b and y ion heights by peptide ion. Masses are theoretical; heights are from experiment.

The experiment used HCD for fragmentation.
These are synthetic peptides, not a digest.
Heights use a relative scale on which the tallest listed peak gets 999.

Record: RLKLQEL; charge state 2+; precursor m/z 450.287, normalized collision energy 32
132.102	678	y1
256.189	69	b4(2+)
270.192	436	b2
320.219	195	b5(2+)
384.740	448	b6(2+)
398.287	310	b3
511.371	425	b4
630.382	69	y5
639.430	999	b5
768.473	287	b6

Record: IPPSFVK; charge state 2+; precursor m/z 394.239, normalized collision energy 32
147.113	160	y1
211.144	120	b2
246.181	90	y2
289.171	90	y5(2+)
337.697	759	y6(2+)
393.250	100	y3
480.282	140	y4
577.334	999	y5
674.387	360	y6

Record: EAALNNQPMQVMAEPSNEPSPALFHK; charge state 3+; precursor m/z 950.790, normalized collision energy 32
201.087	360	b2
272.124	450	b3
284.172	250	y2
356.711	50	y6(2+)
385.208	50	b4
431.240	200	y3
448.753	80	y8(2+)
499.251	50	b5
544.324	90	y4
615.361	20	y5
662.338	310	y12(2+)
712.414	410	y6
741.353	180	b7
799.446	80	y7
838.405	20	b8
877.433	10	y16(2+)
896.499	919	y8
941.462	30	y17(2+)
969.446	50	b9
1025.542	90	y9
1055.508	180	y19(2+)
1097.504	90	b10
1139.584	110	y10
1196.573	100	b11
1226.616	130	y11
1233.581	30	y22(2+)
1323.669	999	y12
1327.613	10	b12
1398.650	10	b13
1452.712	130	y13
1523.749	180	y14
1527.693	10	b14
1654.789	150	y15
1753.858	40	y16

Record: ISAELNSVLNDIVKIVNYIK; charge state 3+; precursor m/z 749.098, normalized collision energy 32
147.113	872	y1
201.123	900	b2
260.197	408	y2
401.203	718	b4
537.303	281	y4
636.372	605	y5
716.432	676	y12(2+)
765.966	394	y13(2+)
809.482	549	y14(2+)
866.504	999	y15(2+)
877.551	394	y7
923.046	732	y16(2+)
976.619	324	y8
987.567	310	y17(2+)
993.549	183	b18(2+)
1023.086	380	y18(2+)
1066.602	324	y19(2+)
1089.703	225	y9
1204.730	225	y10
1318.773	492	y11
1431.857	605	y12

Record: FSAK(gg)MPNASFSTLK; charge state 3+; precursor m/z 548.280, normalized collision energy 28
147.113	80	y1
235.108	390	b2
260.197	80	y2
340.165	40	b5(2+)
341.692	30	y6(2+)
361.245	60	y3
377.211	20	y7(2+)
388.692	20	b6(2+)
445.713	50	b7(2+)
448.277	230	y4
481.232	40	b8(2+)
482.759	779	y9(2+)
548.283	440	b4
595.345	430	y5
669.348	190	y11(2+)
679.323	460	b5
682.377	889	y6
704.866	190	y12(2+)
748.382	210	y13(2+)
753.414	569	y7
776.376	20	b6
867.457	330	y8
890.419	40	b7
961.456	30	b8
964.510	999	y9
1095.550	280	y10

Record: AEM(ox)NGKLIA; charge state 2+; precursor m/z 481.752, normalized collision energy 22
201.087	190	b2
203.139	170	y2
316.223	30	y3
348.122	80	b3
380.687	260	b7(2+)
381.713	270	y7(2+)
437.229	529	b8(2+)
444.318	10	y4
446.234	80	y8(2+)
462.165	30	b4
501.340	60	y5
519.187	20	b5
615.382	160	y6
647.282	120	b6
760.366	999	b7
762.418	280	y7
873.450	160	b8

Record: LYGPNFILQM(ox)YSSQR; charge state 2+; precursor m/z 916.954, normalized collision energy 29
175.119	160	y1
277.155	130	b2
334.176	110	b3
390.210	110	y3
477.242	230	y4
640.305	150	y5
692.340	110	b6
750.369	130	y12(2+)
778.880	230	y13(2+)
787.340	240	y6
915.399	519	y7
1028.483	999	y8
1141.567	410	y9
1288.635	250	y10
1402.678	120	y11

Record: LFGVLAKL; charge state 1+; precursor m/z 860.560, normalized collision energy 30
260.197	639	y2
261.160	290	b2
318.181	759	b3
331.234	500	y3
417.250	999	b4
444.318	589	y4
530.334	370	b5
543.386	70	y5
600.408	190	y6
601.371	480	b6
729.466	160	b7
747.476	160	y7

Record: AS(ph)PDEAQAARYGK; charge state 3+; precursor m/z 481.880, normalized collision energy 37
147.113	120	y1
204.134	90	y2
239.043	120	b2
297.672	10	y5(2+)
333.190	50	y6(2+)
367.198	110	y3
397.219	70	y7(2+)
432.738	200	y8(2+)
497.259	90	y9(2+)
523.299	140	y4
554.773	290	y10(2+)
594.336	460	y5
603.299	70	y11(2+)
665.373	999	y6
793.432	480	y7
864.469	400	y8
993.511	150	y9
1108.538	170	y10

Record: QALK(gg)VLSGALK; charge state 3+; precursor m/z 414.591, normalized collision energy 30
147.113	170	y1
200.103	60	b2
238.147	30	y5(2+)
260.197	180	y2
294.689	20	y6(2+)
313.187	60	b3
331.234	60	y3
388.255	260	y4
465.293	30	y8(2+)
475.287	999	y5
521.835	20	y9(2+)
588.372	490	y6
654.393	30	b5
687.440	170	y7
929.578	10	y8

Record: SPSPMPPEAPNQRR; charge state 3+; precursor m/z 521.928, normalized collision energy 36
175.119	130	y1
185.092	270	b2
272.124	60	b3
335.691	20	y5(2+)
371.209	140	y6(2+)
435.731	30	y7(2+)
484.257	280	y8(2+)
532.783	999	y9(2+)
598.304	160	y10(2+)
646.830	320	y11(2+)
670.374	30	y5
690.346	270	y12(2+)
741.411	60	y6
967.507	50	y8
1064.560	40	y9

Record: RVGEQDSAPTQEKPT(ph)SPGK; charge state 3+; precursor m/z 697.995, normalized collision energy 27
147.113	70	y1
301.187	220	y3
386.683	70	b7(2+)
388.219	120	y4
397.694	40	y7(2+)
442.241	40	b4
521.252	50	b10(2+)
570.299	50	b5
625.295	500	y11(2+)
649.802	50	b12(2+)
666.286	190	y6
685.326	160	b6
704.329	80	y13(2+)
772.358	170	b7
794.381	100	y7
843.396	999	b8
852.883	50	b15(2+)
896.399	100	b16(2+)
923.423	90	y8
973.436	40	b18(2+)
1041.496	70	b10
1051.482	50	y9
1169.555	80	b11
1249.582	90	y11
1298.597	150	b12

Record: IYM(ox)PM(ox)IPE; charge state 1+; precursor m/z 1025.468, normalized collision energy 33
277.155	120	b2
358.197	999	y3
424.190	280	b3
505.233	100	y4
521.243	90	b4
602.285	659	y5
668.278	70	b5
749.321	40	y6

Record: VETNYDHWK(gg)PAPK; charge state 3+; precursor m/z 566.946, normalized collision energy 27
147.113	20	y1
229.118	220	b2
244.166	120	y2
315.203	10	y3
330.166	10	b3
412.255	110	y4
489.269	30	y7(2+)
546.783	30	y8(2+)
628.315	70	y9(2+)
654.393	30	y5
685.336	140	y10(2+)
728.336	10	b11(2+)
735.860	999	y11(2+)
800.381	410	y12(2+)
840.473	40	y6
977.532	30	y7
1092.558	20	y8